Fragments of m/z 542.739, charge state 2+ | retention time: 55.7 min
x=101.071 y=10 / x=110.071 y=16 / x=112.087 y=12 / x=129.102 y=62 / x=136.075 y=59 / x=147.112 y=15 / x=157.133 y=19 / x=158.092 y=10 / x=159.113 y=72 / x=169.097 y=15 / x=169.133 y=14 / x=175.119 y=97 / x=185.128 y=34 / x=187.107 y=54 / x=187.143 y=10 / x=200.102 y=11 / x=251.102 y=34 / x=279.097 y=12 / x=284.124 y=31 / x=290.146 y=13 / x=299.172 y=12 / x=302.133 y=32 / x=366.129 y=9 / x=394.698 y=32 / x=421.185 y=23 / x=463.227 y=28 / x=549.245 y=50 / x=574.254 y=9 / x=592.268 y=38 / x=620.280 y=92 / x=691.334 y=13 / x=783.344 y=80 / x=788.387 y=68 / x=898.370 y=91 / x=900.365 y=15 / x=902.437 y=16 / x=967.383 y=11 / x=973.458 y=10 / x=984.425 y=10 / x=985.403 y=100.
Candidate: VSDYAQMDR
Confidence: 0.99
Other possibilities: none close
Modifications: none; Monoisotopic mass: 1083.4655 Da; Cleavages seen: 8 of 8; From protein: T-complex protein 1 subunit delta (CCT4, P50991); Location: 266-274; Taxon: Homo sapiens; Precursor neutral mass: 1083.463 Da; Order taken from the database: none
Peak labels:
101.071: Q immonium
112.087: R-NH3 immonium
136.075: Y immonium
158.092: y1-NH3+
159.113: a2+
169.097: b2-H2O+
175.119: y1+
187.107: b2+
200.102: internal AQ
251.102: internal DY-CO
279.097: internal DY
284.124: b3-H2O+
290.146: y2+
302.133: b3+
366.129: internal SDY
421.185: y3+
549.245: y4+
620.280: y5+
783.344: y6+
898.370: y7+
967.383: y8-H2O+
985.403: y8+

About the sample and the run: Derived from Homo sapiens. Recorded for this sample: strain: primary erythroid progenitor (CFU-E) cells; material: whole cell lysate; clinical group: healthy donor; treatment: unstimulated, growth factor deprived; method: label-free LC-MS/MS, Q Exactive. How were the ions fragmented? By HCD.